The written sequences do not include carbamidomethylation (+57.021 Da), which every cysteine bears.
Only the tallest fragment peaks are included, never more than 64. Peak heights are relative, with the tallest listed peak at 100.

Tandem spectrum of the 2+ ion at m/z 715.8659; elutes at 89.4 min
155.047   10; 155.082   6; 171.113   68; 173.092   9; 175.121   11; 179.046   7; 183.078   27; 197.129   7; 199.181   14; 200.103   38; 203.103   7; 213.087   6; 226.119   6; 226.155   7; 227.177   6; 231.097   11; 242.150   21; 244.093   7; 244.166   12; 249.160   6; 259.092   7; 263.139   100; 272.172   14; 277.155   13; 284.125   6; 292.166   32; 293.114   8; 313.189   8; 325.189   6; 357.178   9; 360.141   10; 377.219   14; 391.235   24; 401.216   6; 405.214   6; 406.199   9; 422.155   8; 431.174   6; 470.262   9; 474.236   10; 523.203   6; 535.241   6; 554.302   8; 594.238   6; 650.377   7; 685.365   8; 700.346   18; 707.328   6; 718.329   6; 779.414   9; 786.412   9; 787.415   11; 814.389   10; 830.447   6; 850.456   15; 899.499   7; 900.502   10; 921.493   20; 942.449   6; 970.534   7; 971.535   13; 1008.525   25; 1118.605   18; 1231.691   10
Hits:
  VAATEEYLYKPF, probability 0.99
Chemical formula: C69H99N13O20
Calculated monoisotopic mass: 1429.7129 Da
Mass error: +3.0 ppm
Measured neutral mass: 1429.717 Da
Stretches of unproven order: V1-A2, T4-E6, Y7-L8, P11-F12
Explained peaks: 263.139 [y2], 391.235 [y3], 554.302 [y4], 830.447 [y6], 171.113 [b2], 242.150 [b3], 325.189 [b4-H2O], 360.141 [internal-TEE], 406.199 [internal-EYL], 422.155 [internal-EEY], 523.203 [internal-TEEY], 535.241 [internal-EEYL]

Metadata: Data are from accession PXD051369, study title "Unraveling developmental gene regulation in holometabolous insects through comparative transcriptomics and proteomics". In terms of species, the sample is from Bombyx mori. Experimental condition: material: whole animal; time: egg, freshly laid (white); stage: egg. Protease for the digest: trypsin. The measurements used Orbitrap Exploris 480 as the mass spectrometer and HCD for fragmentation.